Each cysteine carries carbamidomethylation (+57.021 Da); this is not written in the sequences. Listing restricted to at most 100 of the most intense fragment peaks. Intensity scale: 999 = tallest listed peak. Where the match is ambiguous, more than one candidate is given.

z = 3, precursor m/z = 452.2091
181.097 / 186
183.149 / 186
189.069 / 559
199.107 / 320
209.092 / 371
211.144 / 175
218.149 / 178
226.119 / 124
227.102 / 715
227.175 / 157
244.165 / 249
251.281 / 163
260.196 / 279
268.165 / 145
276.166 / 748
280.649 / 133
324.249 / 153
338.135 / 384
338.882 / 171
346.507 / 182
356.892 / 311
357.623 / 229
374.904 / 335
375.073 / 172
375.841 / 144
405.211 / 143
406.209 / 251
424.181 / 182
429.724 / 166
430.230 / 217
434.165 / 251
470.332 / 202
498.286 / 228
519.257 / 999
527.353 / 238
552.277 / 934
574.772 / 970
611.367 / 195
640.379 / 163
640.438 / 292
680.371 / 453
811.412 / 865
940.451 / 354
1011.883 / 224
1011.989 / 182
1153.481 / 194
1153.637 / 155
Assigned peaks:
- 189.069: b_2
- 199.107: internal EP-CO
- 209.092: internal EP-H2O
- 227.102: internal EP
- 276.166: y_2
- 346.507: y_8³⁺
- 405.211: y_3
- 406.209: y_6²⁺
- 519.257: y_8²⁺
- 552.277: y_4
- 574.772: y_9-H2O²⁺
- 680.371: y_5
- 811.412: y_6
- 940.451: y_7
Likeliest peptide: GMEPEMKFETR
Probability: 0.99
Residues the ladder does not order: G1-M2, T10-R11

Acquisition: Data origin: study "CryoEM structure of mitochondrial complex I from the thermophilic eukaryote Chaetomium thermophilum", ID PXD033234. Organism(s): Thermochaetoides thermophila. Sample details: material: purified mitochondrial complex I. The protease used was trypsin. The spectra come from Orbitrap Fusion Lumos, and fragmentation was by HCD.